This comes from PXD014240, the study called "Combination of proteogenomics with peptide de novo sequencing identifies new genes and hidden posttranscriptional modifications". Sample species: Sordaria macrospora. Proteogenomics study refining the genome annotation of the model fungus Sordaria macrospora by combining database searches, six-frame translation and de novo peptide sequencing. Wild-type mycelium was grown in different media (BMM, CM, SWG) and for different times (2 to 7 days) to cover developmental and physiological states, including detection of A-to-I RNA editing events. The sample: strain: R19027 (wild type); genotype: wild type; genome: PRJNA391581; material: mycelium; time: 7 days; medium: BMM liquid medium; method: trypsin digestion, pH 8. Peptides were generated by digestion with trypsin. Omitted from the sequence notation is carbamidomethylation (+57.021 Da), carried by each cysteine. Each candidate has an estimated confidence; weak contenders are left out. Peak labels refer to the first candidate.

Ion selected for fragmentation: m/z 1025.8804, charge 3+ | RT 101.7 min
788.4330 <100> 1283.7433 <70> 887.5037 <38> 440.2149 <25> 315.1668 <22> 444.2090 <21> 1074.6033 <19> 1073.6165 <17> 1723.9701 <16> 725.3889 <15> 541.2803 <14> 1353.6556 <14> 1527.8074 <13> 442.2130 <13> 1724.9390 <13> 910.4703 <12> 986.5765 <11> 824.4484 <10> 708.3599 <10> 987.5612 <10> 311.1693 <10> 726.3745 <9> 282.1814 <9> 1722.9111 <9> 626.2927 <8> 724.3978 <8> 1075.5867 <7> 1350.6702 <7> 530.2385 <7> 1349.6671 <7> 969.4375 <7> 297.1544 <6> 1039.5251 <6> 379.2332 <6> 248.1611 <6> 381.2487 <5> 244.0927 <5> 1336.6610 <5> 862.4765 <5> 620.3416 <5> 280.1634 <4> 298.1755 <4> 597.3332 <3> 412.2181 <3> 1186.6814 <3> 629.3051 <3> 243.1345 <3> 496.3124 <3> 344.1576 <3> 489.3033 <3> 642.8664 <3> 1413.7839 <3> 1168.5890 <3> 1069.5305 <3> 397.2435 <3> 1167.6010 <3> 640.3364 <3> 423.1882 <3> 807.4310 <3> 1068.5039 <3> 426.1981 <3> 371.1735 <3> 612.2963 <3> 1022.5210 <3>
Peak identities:
ion	m/z
int LE	243.13
int NE	244.09
y2	248.16
int PLS-H2O	280.16
int PAI	282.18
b3-H2O	297.15
int PLS	298.18
int PVN	311.17
b3	315.17
int SGAQ	344.16
int PAMA	371.17
int PAIV	381.25
int PLSV	397.24
b4-H2O	426.20
int PVNE	440.21
int PAMAA	442.21
b4	444.21
y5	489.30
int PLSVV	496.31
int PAMAAV	541.28
b6	612.30
y6	620.34
b7-NH3	708.36
b7	725.39
y8	788.43
b8-NH3	807.43
b8	824.45
y9	887.50
y10	986.58
b11-NH3	1022.52
b11	1039.53
y11	1073.62
b12	1167.60
y12	1186.68
y13	1283.74
b13-NH3	1336.66
b13	1353.66
Sequence: NSLEPAIVSGAQWPVNEPLSVVPAMAAVTK [99%]
Modifications: none
Calculated mass: 3074.6111 Da
Mass error: +2.7 ppm
Explained intensity: 71%
Cleavages seen: 17 of 29
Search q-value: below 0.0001
Protein: Luciferase-like domain-containing protein (SMACR_08553, A0A8S9A1G6)
Taxon: Sordaria macrospora
Measured neutral mass: 3074.619 Da
Residues the ladder does not order: N1-L3, P5-A6, S9-A11, P14-E17, P23-A24, A26-V28, T29-K30